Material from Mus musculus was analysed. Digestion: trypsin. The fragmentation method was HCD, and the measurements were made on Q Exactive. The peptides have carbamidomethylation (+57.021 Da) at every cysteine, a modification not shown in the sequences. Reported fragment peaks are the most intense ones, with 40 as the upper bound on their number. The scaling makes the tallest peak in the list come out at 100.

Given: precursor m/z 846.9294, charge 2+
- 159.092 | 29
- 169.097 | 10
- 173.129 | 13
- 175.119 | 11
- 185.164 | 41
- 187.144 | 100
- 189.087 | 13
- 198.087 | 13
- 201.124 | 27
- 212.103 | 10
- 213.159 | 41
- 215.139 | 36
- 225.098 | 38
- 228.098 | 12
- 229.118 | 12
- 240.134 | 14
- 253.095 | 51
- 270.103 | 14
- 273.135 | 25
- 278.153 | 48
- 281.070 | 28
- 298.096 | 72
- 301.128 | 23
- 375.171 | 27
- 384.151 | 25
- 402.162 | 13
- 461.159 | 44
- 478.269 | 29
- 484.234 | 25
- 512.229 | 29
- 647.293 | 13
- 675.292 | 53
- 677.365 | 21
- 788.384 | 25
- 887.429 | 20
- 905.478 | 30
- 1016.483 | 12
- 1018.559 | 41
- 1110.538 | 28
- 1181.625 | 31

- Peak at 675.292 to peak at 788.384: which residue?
  The gap is 113.092, which matches leucine or isoleucine (L/I), residue mass 113.084.

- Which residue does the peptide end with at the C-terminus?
  Lysine [K].

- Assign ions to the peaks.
  m/z 187.14: a2
m/z 298.10: internal CH
m/z 675.29: b5
m/z 278.15: y2
m/z 461.16: internal CHY
m/z 213.16: internal IV
m/z 185.16: internal IV-CO
m/z 1018.56: y10
m/z 215.14: b2
m/z 1181.63: y11
m/z 905.48: y9
m/z 512.23: b4
m/z 478.27: y4
m/z 201.12: internal SL
m/z 375.17: b3
m/z 788.38: b6
m/z 273.14: internal HY-CO
m/z 484.23: a4
m/z 301.13: internal HY
m/z 677.37: y7
m/z 270.10: internal CH-CO
m/z 647.29: a5
m/z 173.13: internal SL-CO
m/z 229.12: internal VE
m/z 1016.48: b8

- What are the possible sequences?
  TICHYIVEAGASLMK
Probability correct: 0.99

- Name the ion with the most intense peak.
  What appears at m/z 187.144 is a2, namely the first 2 residues (TI), charge 1+, minus CO.

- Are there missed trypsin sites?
  None.

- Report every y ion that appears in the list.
  y2, y4, y7, y9, y10 and y11.